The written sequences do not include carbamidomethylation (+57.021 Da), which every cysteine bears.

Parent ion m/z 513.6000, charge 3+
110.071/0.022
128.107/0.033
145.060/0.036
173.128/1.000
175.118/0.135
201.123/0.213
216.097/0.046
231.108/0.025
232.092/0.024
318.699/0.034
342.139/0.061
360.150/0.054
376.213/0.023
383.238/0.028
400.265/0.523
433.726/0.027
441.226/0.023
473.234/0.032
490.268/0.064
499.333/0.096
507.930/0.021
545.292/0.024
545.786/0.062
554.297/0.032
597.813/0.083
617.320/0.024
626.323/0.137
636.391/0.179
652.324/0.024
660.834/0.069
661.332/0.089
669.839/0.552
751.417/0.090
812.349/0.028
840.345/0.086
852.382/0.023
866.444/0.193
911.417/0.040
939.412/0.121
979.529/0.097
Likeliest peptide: SLSGSQIDDHVPKR
ID confidence: confident, 99%
Monoisotopic mass: 1537.7849 Da; Species: Homo sapiens; Precursor neutral mass: 1537.778 Da
What each peak is:
110.071/0.022 "imm(H)"
128.107/0.033 "none"
145.060/0.036 "internal SG"
173.128/1.000 "a2"
175.118/0.135 "y1"
201.123/0.213 "b2"
216.097/0.046 "internal SQ"
231.108/0.025 "none"
232.092/0.024 "internal SGS"
318.699/0.034 "y5++"
342.139/0.061 "none"
360.150/0.054 "internal SGSQ"
376.213/0.023 "y6++"
383.238/0.028 "y3-NH3"
400.265/0.523 "y3"
433.726/0.027 "y7++"
441.226/0.023 "none"
473.234/0.032 "none"
490.268/0.064 "y8++"
499.333/0.096 "y4"
507.930/0.021 "p-NH3+++"
545.292/0.024 "y9-H2O++"
545.786/0.062 "y9-NH3++"
554.297/0.032 "y9++"
597.813/0.083 "y10++"
617.320/0.024 "y11-H2O++"
626.323/0.137 "y11++"
636.391/0.179 "y5"
652.324/0.024 "none"
660.834/0.069 "y12-H2O++"
661.332/0.089 "y12-NH3++"
669.839/0.552 "y12++"
751.417/0.090 "y6"
812.349/0.028 "none"
840.345/0.086 "none"
852.382/0.023 "none"
866.444/0.193 "y7"
911.417/0.040 "none"
939.412/0.121 "none"
979.529/0.097 "y8"

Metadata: Sample source (organism): Homo sapiens. Fragmentation mode: HCD.